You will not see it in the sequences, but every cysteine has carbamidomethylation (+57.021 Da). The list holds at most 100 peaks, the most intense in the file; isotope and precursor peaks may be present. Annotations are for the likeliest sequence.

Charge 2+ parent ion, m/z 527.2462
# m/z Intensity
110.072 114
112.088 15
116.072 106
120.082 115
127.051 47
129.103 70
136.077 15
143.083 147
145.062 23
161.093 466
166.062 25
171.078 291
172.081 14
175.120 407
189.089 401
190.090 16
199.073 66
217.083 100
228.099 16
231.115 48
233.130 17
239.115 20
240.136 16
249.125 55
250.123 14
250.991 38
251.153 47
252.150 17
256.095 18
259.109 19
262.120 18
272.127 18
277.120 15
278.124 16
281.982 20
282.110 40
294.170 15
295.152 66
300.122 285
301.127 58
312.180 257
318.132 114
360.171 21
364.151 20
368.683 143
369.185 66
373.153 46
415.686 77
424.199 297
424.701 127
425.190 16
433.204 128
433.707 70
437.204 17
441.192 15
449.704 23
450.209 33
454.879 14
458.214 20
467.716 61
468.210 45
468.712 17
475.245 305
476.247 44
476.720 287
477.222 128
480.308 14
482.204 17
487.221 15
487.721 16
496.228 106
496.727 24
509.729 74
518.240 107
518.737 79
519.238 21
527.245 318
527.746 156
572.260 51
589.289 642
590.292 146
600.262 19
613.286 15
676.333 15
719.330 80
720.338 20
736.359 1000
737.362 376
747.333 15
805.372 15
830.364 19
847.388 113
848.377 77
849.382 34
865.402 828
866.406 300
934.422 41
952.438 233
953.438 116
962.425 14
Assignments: 175.120 y1, 312.180 y2, 475.245 y3, 589.289 y4, 736.359 y5, 368.683 y5(2+), 865.402 y6, 433.204 y6(2+), 952.438 y7, 476.720 y7(2+), 189.089 b2, 318.132 b3, 294.170 y2-H2O, 295.152 y2-NH3, 458.214 y3-NH3, 572.260 y4-NH3, 719.330 y5-NH3, 360.171 y5-NH3(2+), 847.388 y6-H2O, 848.377 y6-NH3, 424.199 y6-H2O(2+), 934.422 y7-H2O, 467.716 y7-H2O(2+), 468.210 y7-NH3(2+), 171.078 b2-H2O, 300.122 b3-H2O, 161.093 a2, 518.240 parent-H2O(2+), 527.245 parent(2+), 199.073 int(SE-H2O), 217.083 int(SE), 249.125 int(EF-CO), 259.109 int(EF-H2O), 262.120 int(FN), 277.120 int(EF), 364.151 int(SEF), 110.072 immonium H, 112.088 immonium R-NH3, 120.082 immonium F, 136.077 immonium Y, 172.081 b2-H2O M+1, 190.090 b2 M+1, 301.127 b3-H2O M+1, 369.185 y5(2+) M+1, 424.701 y6-H2O(2+) M+1, 433.707 y6(2+) M+1, 468.712 y7-NH3(2+) M+1, 476.247 y3 M+1, 477.222 y7(2+) M+1, 518.737 parent-H2O(2+) M+1, 519.238 parent-H2O(2+) M+2, 527.746 parent(2+) M+1, 590.292 y4 M+1, 720.338 y5-NH3 M+1, 737.362 y5 M+1, 849.382 y6-NH3 M+1, 866.406 y6 M+1, 953.438 y7 M+1
Proposed sequence: TSEFNYHR
How sure: confident, 99%
Calculated mass: 1052.4676 Da
Intensity explained: 87%
Taxon: Homo sapiens
Residues whose order the peaks leave open: none

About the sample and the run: The sample was obtained from Homo sapiens. Peptides were fragmented with HCD.